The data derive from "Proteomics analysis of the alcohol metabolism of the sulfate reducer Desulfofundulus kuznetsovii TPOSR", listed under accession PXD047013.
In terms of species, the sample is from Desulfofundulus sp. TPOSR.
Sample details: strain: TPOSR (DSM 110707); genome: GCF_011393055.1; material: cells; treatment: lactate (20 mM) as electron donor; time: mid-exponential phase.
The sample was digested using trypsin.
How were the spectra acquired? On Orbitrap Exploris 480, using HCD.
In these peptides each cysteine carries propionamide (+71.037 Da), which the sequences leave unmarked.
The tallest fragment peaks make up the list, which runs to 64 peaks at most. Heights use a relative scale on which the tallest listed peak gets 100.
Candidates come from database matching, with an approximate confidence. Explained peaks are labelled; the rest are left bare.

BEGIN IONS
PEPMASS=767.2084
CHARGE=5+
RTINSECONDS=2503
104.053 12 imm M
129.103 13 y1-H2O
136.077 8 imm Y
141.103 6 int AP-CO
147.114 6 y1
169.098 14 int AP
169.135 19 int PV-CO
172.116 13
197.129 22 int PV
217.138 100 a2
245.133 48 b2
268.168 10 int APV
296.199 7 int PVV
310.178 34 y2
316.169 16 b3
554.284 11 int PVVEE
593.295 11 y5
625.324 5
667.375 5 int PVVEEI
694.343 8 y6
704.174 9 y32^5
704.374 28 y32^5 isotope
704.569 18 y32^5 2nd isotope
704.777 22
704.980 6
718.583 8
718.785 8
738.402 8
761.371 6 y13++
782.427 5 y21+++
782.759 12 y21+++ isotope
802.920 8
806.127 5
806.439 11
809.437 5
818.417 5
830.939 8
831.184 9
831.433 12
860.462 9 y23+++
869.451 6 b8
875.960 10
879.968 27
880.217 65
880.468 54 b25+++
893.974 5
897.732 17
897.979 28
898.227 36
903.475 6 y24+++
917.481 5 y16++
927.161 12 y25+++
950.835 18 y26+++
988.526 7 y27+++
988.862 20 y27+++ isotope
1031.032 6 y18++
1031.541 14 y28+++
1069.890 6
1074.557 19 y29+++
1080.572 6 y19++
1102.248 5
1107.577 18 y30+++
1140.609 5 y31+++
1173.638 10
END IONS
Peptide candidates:
1. MIAPVVEEIAAEYAGKVQVAKLNVDENQKTPADYK (0.99)
Molecular formula: C170H275N43O55S | Precursor error: +7.6 ppm | Explained intensity: 65% | Cleavages seen: 21 of 34 | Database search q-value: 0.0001 | Order taken from the database: M1-I2, Y13-A14, G15-K16, Q18-V19, A20-L22, N23-D25, E26-K29, P31-D33